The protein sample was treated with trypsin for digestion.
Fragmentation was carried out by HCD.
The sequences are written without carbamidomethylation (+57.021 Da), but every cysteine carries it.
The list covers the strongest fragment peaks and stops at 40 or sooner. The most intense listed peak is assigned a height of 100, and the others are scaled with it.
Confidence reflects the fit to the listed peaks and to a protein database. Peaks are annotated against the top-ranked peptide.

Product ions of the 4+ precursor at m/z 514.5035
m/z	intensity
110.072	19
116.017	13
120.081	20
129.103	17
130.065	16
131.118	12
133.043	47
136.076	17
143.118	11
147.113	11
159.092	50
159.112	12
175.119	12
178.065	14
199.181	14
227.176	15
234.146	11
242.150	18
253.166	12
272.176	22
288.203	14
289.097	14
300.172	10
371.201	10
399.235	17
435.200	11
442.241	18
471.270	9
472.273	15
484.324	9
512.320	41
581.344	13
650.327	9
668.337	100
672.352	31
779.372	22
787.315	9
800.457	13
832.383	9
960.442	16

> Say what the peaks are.
ion	m/z
imm H	110.072
y1-H2O	129.103
imm C(cam)	133.043
y1	147.113
imm W	159.092
y2	234.146
int LQ	242.150
b2-NH3	253.166
int WL-CO	272.176
int CQ	289.097
int WL	300.172
y3	371.201
b3	399.235
int PEAH	435.200
y4	442.241
a4	484.324
b4	512.320
y6-H2O	650.327
y6	668.337
b5	672.352
y7-NH3	779.372
b6	832.383
b7	960.442

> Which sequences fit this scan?
* LRELCCQWLQPEAHSK (0.99)

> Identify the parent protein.
Zinc finger protein 446 (ZNF446, Q9NWS9), residues 47 to 62.

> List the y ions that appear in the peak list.
y1, y2, y3, y4 and y6.

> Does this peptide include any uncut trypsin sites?
Yes, 1: after R2.